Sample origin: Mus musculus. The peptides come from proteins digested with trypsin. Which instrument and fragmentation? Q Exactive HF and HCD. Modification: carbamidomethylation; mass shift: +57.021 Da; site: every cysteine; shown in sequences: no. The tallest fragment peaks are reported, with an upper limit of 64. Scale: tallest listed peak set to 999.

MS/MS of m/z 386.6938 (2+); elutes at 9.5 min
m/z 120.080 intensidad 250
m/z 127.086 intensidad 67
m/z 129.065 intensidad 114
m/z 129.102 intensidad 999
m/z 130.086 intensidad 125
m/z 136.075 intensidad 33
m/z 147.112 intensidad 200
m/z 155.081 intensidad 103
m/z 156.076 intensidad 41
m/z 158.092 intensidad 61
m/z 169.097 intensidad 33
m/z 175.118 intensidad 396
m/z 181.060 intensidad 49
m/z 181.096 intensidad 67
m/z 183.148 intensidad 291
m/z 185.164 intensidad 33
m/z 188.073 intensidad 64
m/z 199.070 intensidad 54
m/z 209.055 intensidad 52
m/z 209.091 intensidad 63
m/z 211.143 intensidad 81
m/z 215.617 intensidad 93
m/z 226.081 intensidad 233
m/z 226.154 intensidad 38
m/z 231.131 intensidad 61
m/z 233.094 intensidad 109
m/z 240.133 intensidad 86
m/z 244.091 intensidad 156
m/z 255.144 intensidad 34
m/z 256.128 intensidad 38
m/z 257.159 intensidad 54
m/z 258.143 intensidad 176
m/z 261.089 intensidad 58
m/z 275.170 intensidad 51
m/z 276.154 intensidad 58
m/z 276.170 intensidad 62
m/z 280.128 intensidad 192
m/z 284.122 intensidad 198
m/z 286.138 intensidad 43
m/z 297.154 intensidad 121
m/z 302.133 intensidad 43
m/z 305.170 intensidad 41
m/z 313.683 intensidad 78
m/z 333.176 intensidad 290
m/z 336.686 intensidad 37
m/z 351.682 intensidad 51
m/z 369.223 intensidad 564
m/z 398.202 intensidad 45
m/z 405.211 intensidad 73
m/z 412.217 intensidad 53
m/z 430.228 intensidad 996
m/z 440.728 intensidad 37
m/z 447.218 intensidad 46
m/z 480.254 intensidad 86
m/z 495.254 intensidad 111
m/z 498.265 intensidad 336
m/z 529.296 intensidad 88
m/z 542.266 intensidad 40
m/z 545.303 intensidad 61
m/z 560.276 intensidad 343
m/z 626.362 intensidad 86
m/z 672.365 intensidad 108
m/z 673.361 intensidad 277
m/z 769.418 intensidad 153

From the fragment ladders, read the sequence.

The precursor's neutral mass is 771.373 Da, given m/z 386.6938 and charge 2+.

We read the y series from the C-terminus, starting from water plus a proton (19.018):
y1 147.112: +128.094 = K
y2 276.154: +129.042 = E
y3 333.176: +57.022 = G
y4 430.228: +97.052 = P
y5 529.296: +99.068 = V
From the last y ion up to MH+: 243.08 = a gap (could be D + Q, or E + N, or G + W, in either order)

Together the steps give <gap 243.08>VPGEK, with each open stretch written as its mass.

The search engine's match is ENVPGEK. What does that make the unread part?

EN weighs 243.086, for the gap of 243.08.
Its calculated mass is 771.376 Da, and the precursor gives 771.373.

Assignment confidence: firm
Peak labels:
y1-H2O+: 129.102
y1-NH3+: 130.086
y1+: 147.112
y4++: 215.617
b2-H2O+: 226.081
b2+: 244.091
y2-H2O+: 258.143
y2+: 276.154
int PGE: 284.122
y3+: 333.176
y4-H2O+: 412.217
y4+: 430.228
y5+: 529.296